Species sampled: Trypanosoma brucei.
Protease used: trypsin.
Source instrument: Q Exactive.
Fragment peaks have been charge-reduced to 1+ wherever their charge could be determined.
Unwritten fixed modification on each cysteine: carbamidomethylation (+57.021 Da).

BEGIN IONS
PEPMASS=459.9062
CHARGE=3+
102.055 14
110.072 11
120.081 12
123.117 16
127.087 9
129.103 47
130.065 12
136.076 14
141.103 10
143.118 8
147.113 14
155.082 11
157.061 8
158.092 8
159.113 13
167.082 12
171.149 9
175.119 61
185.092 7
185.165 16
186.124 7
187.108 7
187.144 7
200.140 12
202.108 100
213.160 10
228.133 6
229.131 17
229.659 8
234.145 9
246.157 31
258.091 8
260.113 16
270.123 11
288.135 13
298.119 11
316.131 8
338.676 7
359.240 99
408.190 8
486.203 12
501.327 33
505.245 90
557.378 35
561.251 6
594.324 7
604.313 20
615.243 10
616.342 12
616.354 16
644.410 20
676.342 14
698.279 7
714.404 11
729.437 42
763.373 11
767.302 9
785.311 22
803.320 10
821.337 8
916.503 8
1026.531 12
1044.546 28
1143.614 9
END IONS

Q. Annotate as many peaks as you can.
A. 102.055 -> a1+, 158.092 -> y1-NH3+, 175.119 -> y1+, 229.131 -> y2-NH3+, 229.659 -> y4++, 246.157 -> y2+, 359.240 -> y3+, 486.203 -> b4-H2O+, 557.378 -> y5+, 615.243 -> b5-H2O+, 644.410 -> y6+, 803.320 -> b7-H2O+, 821.337 -> b7+

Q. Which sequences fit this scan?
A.
1. EMKDETSVVIAR (confidence 99%)

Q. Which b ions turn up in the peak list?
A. b7.

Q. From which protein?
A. protein disulfide-isomerase (Tb07.10C21.170, Q582J4), residues 73 to 84.

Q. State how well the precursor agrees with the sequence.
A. The m/z calculates to 459.9063, so the error is -0.1 ppm.

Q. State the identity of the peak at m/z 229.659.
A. Ion: y4++. m/z: 229.659. Corresponds to the last 4 residues (VIAR), charge 2+.